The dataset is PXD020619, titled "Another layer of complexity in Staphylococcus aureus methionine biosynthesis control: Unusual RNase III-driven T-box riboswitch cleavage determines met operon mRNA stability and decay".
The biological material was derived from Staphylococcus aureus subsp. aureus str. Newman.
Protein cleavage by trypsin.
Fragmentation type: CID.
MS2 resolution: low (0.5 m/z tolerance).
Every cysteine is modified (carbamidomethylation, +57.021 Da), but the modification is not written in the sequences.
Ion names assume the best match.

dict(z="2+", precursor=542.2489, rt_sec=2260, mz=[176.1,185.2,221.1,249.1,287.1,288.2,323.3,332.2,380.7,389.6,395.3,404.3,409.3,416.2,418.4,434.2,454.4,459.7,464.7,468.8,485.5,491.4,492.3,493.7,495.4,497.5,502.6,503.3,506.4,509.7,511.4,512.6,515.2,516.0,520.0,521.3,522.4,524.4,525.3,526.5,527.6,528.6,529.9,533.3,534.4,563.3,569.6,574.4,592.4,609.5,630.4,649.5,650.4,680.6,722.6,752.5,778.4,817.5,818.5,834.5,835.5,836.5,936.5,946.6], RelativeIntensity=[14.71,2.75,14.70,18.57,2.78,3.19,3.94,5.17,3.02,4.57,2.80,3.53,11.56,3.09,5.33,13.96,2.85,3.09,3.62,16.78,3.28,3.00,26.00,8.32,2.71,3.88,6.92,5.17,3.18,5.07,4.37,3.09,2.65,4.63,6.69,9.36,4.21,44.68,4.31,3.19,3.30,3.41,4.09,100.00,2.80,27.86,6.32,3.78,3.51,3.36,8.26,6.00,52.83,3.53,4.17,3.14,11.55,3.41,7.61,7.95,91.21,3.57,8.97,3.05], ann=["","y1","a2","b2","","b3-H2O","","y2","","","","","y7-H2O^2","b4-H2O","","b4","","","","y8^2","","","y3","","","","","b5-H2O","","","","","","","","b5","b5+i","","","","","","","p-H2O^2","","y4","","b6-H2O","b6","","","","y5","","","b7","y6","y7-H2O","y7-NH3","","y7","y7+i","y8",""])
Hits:
- FTGQSACFR[Label:13C(6)15N(4)] | near certain
Elemental formula: C40[13C]6H68N10[15N]4O14S
Calculated monoisotopic mass: 1082.4843 Da
Precursor mass error: -1.0 ppm
Matched intensity: 68%
Precursor neutral mass: 1082.483 Da